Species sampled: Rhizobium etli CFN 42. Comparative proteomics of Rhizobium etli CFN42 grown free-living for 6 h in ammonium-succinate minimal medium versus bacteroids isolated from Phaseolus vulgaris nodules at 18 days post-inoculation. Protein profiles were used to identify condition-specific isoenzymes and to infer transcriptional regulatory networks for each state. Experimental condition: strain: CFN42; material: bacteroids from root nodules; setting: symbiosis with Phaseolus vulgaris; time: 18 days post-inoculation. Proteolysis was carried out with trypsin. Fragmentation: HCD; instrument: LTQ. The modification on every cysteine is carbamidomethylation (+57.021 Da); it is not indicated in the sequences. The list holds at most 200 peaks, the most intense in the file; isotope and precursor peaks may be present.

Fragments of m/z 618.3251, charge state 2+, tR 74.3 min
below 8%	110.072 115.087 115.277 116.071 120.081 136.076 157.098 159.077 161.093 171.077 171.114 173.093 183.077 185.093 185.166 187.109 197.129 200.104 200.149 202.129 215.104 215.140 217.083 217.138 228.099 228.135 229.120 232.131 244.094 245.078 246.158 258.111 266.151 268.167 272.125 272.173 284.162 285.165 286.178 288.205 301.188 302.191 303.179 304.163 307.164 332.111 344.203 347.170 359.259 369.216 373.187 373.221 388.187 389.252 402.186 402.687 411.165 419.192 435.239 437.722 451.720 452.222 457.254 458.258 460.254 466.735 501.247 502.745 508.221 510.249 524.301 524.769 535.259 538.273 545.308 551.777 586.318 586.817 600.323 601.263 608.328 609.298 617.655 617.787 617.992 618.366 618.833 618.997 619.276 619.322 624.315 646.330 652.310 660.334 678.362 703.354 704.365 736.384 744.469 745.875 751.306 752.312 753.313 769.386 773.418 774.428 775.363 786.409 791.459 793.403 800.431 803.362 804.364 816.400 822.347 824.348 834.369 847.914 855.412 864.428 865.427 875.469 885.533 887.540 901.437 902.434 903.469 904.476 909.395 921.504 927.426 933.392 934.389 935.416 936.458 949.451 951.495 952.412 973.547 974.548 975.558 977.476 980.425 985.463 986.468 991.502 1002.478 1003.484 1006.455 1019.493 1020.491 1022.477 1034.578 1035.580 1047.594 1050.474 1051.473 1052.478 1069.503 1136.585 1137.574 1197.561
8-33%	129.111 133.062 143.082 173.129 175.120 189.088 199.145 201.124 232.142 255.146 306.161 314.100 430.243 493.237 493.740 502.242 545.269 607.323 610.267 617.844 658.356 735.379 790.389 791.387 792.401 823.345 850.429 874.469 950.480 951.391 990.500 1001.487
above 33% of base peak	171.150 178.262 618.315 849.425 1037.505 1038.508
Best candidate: VVSTGGGAFIN[Deamidated]GR (confidence 0.99)
Modifications: deamidation on N11 | Molecular formula: C53H86N16O18 | Cleavages seen: 12 of 12 | From protein: Shikimate kinase (aroK, Q2K3L2) | Species: Rhizobium etli | Precursor neutral mass: 1234.636 Da
Annotation:
- 175.120: y1
- 232.142: y2
- 347.170: y3
- 460.254: y4
- 607.323: y5
- 678.362: y6
- 735.379: y7
- 792.401: y8
- 849.425: y9
- 950.480: y10
- 1037.505: y11
- 1136.585: y12
- 199.145: b2
- 286.178: b3
- 466.735: y10-H2O++
- 1019.493: y11-H2O
- 510.249: y11-H2O++
- 268.167: b3-H2O
- 369.216: b4-H2O
- 171.150: a2
- 120.081: imm. F
- 200.149: b2 iso1
- 608.328: y5 iso1
- 736.384: y7 iso1
- 793.403: y8 iso1
- 850.429: y9 iso1
- 1020.491: y11-H2O iso1
- 1038.508: y11 iso1